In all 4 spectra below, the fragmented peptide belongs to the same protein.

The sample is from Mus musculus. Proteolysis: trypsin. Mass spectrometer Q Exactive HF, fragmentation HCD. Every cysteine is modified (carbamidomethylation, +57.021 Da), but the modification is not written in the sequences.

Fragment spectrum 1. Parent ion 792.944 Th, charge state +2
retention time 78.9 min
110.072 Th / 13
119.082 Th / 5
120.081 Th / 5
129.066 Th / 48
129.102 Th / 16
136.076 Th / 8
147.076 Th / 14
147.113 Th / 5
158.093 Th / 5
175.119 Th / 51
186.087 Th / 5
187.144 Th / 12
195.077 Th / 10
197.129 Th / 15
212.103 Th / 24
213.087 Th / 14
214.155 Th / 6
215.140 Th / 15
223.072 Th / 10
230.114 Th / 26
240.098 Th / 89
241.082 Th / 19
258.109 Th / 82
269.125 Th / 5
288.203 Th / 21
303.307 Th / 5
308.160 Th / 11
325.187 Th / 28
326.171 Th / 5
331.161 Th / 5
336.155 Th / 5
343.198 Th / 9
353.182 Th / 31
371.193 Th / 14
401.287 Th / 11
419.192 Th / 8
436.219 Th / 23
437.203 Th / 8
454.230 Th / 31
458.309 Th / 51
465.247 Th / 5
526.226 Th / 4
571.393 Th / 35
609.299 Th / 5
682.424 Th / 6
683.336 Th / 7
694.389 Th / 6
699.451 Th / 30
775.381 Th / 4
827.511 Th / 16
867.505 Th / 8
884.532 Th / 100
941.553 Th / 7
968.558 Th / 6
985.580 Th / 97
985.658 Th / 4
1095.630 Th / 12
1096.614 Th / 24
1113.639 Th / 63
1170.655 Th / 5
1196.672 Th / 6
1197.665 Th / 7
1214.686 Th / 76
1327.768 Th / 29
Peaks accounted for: 158.093 = y_1-NH3 | 175.119 = y_1 | 186.087 = int. GQ | 187.144 = int. LT-CO | 197.129 = int. LT-H2O | 215.140 = int. LT | 230.114 = a_2 | 240.098 = b_2-H2O | 241.082 = b_2-NH3 | 258.109 = b_2 | 288.203 = y_2 | 331.161 = int. TQT | 343.198 = a_3 | 353.182 = b_3-H2O | 371.193 = b_3 | 401.287 = y_3 | 454.230 = b_4-H2O | 458.309 = y_4 | 571.393 = y_5 | 682.424 = y_6-NH3 | 683.336 = b_6-H2O | 699.451 = y_6 | 827.511 = y_7 | 867.505 = y_8-NH3 | 884.532 = y_8 | 968.558 = y_9-NH3 | 985.580 = y_9 | 1095.630 = y_10-H2O | 1096.614 = y_10-NH3 | 1113.639 = y_10 | 1196.672 = y_11-H2O | 1197.665 = y_11-NH3 | 1214.686 = y_11 | 1327.768 = y_12
Peptide call: EQLTQTGQQLGLIR
Match probability: 99%

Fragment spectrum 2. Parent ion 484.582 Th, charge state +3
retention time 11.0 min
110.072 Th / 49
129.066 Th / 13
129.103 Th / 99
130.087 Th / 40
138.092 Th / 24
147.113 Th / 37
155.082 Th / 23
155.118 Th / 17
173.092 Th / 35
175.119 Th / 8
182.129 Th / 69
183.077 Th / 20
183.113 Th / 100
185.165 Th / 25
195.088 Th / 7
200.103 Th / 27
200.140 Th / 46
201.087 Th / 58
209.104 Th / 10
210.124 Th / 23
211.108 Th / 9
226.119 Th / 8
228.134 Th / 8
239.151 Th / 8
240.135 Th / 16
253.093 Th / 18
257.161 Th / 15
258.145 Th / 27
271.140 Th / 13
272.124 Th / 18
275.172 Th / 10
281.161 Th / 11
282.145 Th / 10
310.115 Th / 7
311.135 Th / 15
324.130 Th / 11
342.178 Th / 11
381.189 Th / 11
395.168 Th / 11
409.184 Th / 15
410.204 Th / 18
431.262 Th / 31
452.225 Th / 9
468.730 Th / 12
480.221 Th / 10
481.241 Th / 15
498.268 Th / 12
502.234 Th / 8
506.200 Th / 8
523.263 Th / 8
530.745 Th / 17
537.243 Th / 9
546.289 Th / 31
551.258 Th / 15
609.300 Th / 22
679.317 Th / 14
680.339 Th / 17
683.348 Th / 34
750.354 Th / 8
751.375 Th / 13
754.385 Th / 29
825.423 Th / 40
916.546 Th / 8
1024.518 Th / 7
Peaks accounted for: 110.072 = imm H | 129.103 = y_1-H2O | 130.087 = y_1-NH3 | 138.092 = y_2 2+ | 147.113 = y_1 | 173.092 = int. AE-CO | 183.077 = int. AE-H2O | 200.103 = int. AQ | 200.140 = a_2 | 201.087 = int. AE | 209.104 = int. AH | 210.124 = b_2-H2O | 211.108 = b_2-NH3 | 228.134 = b_2 | 253.093 = int. HD | 257.161 = y_2-H2O | 258.145 = y_2-NH3 | 271.140 = int. AQA | 272.124 = int. AEA | 275.172 = y_2 | 281.161 = b_3-H2O | 282.145 = b_3-NH3 | 310.115 = int. HDG | 324.130 = int. AHD | 342.178 = y_6 2+ | 395.168 = int. AAHD | 409.184 = int. HDGV | 410.204 = b_4-H2O | 431.262 = y_4 | 468.730 = y_9-NH3 2+ | 481.241 = b_5-H2O | 502.234 = b_10-H2O 2+ | 530.745 = b_11-H2O 2+ | 546.289 = y_5 | 609.300 = b_6-H2O | 680.339 = b_7-H2O | 683.348 = y_6 | 751.375 = b_8-H2O | 754.385 = y_7 | 825.423 = y_8 | 1024.518 = y_10
Peptide call: QVAEAQAAHDGVQK
Match probability: 99%

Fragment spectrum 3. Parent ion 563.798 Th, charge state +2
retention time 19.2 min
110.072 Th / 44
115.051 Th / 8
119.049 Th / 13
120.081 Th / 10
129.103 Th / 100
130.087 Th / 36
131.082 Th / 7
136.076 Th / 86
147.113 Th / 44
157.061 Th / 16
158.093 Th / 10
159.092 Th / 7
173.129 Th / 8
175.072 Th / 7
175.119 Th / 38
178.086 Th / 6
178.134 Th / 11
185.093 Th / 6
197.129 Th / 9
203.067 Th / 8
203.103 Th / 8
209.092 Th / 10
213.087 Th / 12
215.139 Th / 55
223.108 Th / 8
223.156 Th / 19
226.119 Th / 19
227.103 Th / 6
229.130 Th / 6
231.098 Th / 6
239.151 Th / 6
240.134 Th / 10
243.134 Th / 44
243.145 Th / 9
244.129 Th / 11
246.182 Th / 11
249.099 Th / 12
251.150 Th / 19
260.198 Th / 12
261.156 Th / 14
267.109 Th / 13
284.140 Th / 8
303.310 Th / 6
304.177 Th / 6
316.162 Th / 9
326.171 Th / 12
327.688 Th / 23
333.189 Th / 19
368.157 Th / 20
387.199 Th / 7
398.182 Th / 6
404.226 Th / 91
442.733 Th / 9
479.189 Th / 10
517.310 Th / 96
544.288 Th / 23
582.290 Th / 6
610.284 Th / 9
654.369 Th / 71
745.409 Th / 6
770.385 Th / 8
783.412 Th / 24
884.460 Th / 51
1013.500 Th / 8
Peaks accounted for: 110.072 = imm H | 158.093 = y_1-NH3 | 175.119 = y_1 | 203.103 = int. ET-CO | 213.087 = int. ET-H2O | 215.139 = a_2 | 223.156 = int. HL-CO | 229.130 = y_2-NH3 | 231.098 = int. ET | 243.134 = b_2 | 249.099 = int. EH-H2O | 251.150 = int. HL | 267.109 = int. EH | 316.162 = y_3-NH3 | 326.171 = b_3-H2O | 327.688 = y_6 2+ | 333.189 = y_3 | 368.157 = int. TEH | 387.199 = y_4-NH3 | 404.226 = y_4 | 442.733 = y_8 2+ | 517.310 = y_5 | 582.290 = a_5 | 610.284 = b_5 | 654.369 = y_6 | 783.412 = y_7 | 884.460 = y_8 | 1013.500 = y_9
Peptide call: LETEHLASAR
Match probability: 99%

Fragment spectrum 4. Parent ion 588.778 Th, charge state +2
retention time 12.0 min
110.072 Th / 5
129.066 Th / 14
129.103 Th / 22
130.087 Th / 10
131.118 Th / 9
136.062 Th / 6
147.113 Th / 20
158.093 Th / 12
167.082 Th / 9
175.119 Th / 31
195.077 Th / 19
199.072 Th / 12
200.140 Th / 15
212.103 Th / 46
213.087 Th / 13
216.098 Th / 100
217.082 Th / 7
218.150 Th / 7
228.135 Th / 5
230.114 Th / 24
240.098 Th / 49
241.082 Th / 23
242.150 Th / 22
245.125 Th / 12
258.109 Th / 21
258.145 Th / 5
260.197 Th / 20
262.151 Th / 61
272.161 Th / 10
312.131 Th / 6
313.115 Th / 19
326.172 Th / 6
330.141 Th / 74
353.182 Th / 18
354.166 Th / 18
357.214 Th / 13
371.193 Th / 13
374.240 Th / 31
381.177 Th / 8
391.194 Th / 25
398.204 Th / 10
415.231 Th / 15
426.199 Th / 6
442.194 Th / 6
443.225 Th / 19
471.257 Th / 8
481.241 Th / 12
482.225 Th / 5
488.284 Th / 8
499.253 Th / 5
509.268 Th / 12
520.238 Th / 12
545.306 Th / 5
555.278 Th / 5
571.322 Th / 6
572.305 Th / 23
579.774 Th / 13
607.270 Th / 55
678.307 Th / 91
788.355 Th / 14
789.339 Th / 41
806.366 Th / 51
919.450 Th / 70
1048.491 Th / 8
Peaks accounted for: 158.093 = y_1-NH3 | 175.119 = y_1 | 199.072 = int. SE-H2O | 217.082 = int. SE | 230.114 = a_2 | 240.098 = b_2-H2O | 241.082 = b_2-NH3 | 242.150 = int. LQ | 245.125 = y_2-NH3 | 258.109 = b_2 | 262.151 = y_2 | 353.182 = b_3-H2O | 354.166 = b_3-NH3 | 371.193 = b_3 | 391.194 = y_3 | 471.257 = a_4 | 481.241 = b_4-H2O | 482.225 = b_4-NH3 | 499.253 = b_4 | 520.238 = y_4 | 579.774 = precursor-H2O 2+ | 607.270 = y_5 | 678.307 = y_6 | 788.355 = y_7-H2O | 789.339 = y_7-NH3 | 806.366 = y_7 | 919.450 = y_8 | 1048.491 = y_9
Peptide call: QELQASEESR
Match probability: 99%

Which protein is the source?
Ciliary rootlet coiled-coil protein 2 (Crocc2, F6XLV1).